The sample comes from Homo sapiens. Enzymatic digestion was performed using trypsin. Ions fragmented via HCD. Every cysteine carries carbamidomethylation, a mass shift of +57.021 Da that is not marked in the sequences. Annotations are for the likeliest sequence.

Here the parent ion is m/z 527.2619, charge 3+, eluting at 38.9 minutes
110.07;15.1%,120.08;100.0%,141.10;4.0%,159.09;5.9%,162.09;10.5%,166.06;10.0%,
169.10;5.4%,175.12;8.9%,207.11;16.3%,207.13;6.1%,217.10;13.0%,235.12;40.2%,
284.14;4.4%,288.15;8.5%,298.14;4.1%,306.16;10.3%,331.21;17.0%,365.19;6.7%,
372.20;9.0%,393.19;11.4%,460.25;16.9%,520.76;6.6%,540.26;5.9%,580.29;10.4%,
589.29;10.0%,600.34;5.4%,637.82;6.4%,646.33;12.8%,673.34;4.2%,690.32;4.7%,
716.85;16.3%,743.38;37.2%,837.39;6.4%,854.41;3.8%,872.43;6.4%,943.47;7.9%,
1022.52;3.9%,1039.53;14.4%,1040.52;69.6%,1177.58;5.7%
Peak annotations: 175.12 -> y1+ +R | 331.21 -> y3+ +GV | 460.25 -> y4+ +E | 646.33 -> y5+ +W | 743.38 -> y6+ +P | 372.20 -> y6++ | 872.43 -> y7+ +Q(deam) | 943.47 -> y8+ +A | 1040.52 -> y9+ +P | 520.76 -> y9++ | 1177.58 -> y10+ +H | 589.29 -> y10++ | 637.82 -> y11++ +P | 673.34 -> y12++ +A | 716.85 -> y13++ +S | 540.26 -> b5+ | 837.39 -> b8+ +PAQ(deam) | 854.41 -> y7-H2O+ | 580.29 -> y10-H2O++ | 217.10 -> b2-H2O+ | 207.11 -> a2+ | 141.10 -> int. AP-CO | 169.10 -> int. AP | 235.12 -> int. PH | 284.14 -> int. PW | 298.14 -> int. PAQ(deam) | 306.16 -> int. APH | 393.19 -> int. SAPH | 110.07 -> imm H | 120.08 -> imm F | 159.09 -> imm W
Match: FSAPHPAQ(deam)PWEGVR 99%
Molecular formula: C73H102N20O20; Mass error: +3.8 ppm; Share of listed intensity explained: 88%; Measured neutral mass: 1578.764 Da